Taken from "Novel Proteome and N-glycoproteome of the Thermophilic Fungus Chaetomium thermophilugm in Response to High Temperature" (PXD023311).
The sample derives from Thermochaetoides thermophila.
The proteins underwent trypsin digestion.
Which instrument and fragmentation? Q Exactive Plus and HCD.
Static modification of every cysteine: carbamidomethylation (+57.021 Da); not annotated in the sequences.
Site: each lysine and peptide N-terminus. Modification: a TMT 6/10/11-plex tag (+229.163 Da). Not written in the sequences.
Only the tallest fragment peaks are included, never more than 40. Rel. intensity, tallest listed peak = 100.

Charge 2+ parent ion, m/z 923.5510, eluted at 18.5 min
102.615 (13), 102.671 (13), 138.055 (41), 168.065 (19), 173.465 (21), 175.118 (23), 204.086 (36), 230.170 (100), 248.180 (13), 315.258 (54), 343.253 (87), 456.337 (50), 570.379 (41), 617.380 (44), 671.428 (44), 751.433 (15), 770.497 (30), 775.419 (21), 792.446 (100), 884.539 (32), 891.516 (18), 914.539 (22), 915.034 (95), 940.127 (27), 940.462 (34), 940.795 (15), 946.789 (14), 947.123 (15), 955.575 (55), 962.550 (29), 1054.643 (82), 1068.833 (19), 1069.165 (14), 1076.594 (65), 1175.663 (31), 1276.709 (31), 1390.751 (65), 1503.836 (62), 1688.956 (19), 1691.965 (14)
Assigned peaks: y1+ = 175.118; intact tag = 230.170; a1+ = 315.258; b1+ = 343.253; b2+ = 456.337; b3+ = 570.379; b4+ = 671.428; b12++ = 751.433; b5+ = 770.497; y7-NH3+ = 775.419; y7+ = 792.446; b6+ = 884.539; y8+ = 891.516; parent-H2O++ = 914.539; parent-NH3++ = 915.034; b7+ = 955.575; y9+ = 962.550; b8+ = 1054.643; y10+ = 1076.594; y11+ = 1175.663; y12+ = 1276.709; y13+ = 1390.751; y14+ = 1503.836
Peptide call: IINTVNAVPVNHVAR (90%)
PTMs: only the fixed ones
Precursor mass error: +4.7 ppm
Bond coverage: 10 of 14
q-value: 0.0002
Source protein: Alpha-aminoadipate reductase (CTHT_0055440, G0SC05)
Organism: Chaetomium thermophilum
Observed mass: 1845.087 Da